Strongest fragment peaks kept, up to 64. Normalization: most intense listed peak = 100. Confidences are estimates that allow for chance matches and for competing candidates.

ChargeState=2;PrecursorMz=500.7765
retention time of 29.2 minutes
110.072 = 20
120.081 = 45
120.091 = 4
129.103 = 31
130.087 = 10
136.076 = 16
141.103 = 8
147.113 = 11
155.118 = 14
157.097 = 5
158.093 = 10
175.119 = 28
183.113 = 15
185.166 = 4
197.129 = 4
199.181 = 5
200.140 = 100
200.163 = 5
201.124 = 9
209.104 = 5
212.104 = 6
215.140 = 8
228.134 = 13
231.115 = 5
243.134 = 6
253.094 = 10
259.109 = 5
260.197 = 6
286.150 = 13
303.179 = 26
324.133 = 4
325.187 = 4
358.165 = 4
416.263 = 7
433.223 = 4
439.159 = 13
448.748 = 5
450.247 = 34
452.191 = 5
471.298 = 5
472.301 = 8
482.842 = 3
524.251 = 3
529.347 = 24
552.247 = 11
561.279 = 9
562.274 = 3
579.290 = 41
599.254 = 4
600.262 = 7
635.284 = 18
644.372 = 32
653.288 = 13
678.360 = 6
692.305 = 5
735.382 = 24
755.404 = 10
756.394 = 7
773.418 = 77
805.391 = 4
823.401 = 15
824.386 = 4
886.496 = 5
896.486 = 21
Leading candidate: NIEDLLQR
Probability: 0.99
Explained intensity: 40% | Cleavages seen: 7 of 7 | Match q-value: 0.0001 | Observed mass: 999.538 Da
Identified fragments:
y1-NH3	158.093
y1	175.119
a2	200.140
b2	228.134
y2-NH3	286.150
y2	303.179
y3	416.263
y4	529.347
y5	644.372
y6-H2O	755.404
y6-NH3	756.394
y6	773.418
y7	886.496
Likely interfering peptide: ADHDLTIGVEFGAR (3+), giving b3 324.133, b4 439.159, y4 450.247, y5 579.290, b6 653.288, y6 678.360, y7 735.382, b8 823.401

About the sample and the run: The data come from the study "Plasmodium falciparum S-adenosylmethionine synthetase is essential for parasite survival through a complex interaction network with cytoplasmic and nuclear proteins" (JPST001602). Recorded for this sample: organism: Plasmodium falciparum; strain: NF54; extract: streptavidin pull-down of biotinylated proteins; method: nanoLC-MS/MS Orbitrap Exploris 480 DDA positive mode. The protein sample was treated with trypsin for digestion. Ions fragmented via HCD.